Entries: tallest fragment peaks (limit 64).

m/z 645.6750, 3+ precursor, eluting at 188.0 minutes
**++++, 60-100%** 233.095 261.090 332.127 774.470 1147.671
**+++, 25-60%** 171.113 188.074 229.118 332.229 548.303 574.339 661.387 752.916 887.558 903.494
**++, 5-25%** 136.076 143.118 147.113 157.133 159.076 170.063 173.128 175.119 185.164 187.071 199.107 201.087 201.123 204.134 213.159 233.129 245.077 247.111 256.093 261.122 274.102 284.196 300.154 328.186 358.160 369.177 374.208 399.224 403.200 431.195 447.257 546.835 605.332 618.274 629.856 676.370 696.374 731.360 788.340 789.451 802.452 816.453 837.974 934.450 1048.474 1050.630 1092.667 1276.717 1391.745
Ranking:
1) MEAVLDEPYILLTDKK(cam) (confidence 0.45)
2) MEAVLDEPYILLTDK(cam)K (confidence 0.30)
What each peak is for the leading candidate:
m/z 204.134: y_1 +K(cam)
m/z 332.229: y_2 +K
m/z 447.257: y_3 +D
m/z 548.303: y_4 +T
m/z 661.387: y_5 +L
m/z 774.470: y_6 +L
m/z 887.558: y_7 +I
m/z 1147.671: y_9 +PY
m/z 574.339: y_9 2+
m/z 1276.717: y_10 +E
m/z 1391.745: y_11 +D
m/z 696.374: y_11 2+
m/z 752.916: y_12 2+ +L
m/z 802.452: y_13 2+ +V
m/z 837.974: y_14 2+ +A
m/z 261.090: b_2 +ME
m/z 332.127: b_3 +A
m/z 431.195: b_4 +V
m/z 1048.474: b_9
m/z 629.856: y_10-H2O 2+
m/z 233.095: a_2
m/z 403.200: a_4
m/z 143.118: int(AV-CO)
m/z 171.113: int(AV)
m/z 185.164: int(VL-CO)
m/z 201.087: int(EA)
m/z 201.123: int(LD-CO)
m/z 213.159: int(VL)
m/z 229.118: int(LD)
m/z 233.129: int(PY-CO)
m/z 245.077: int(DE)
m/z 261.122: int(PY)
m/z 284.196: int(AVL)
m/z 300.154: int(EAV)
m/z 328.186: int(VLD)
m/z 358.160: int(LDE)
m/z 374.208: int(PYI)
m/z 399.224: int(AVLD)
m/z 136.076: immonium Y

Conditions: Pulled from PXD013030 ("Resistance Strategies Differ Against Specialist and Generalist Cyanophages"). Cleavage enzyme: trypsin. The fragmentation method was HCD, and the measurements were made on Q Exactive.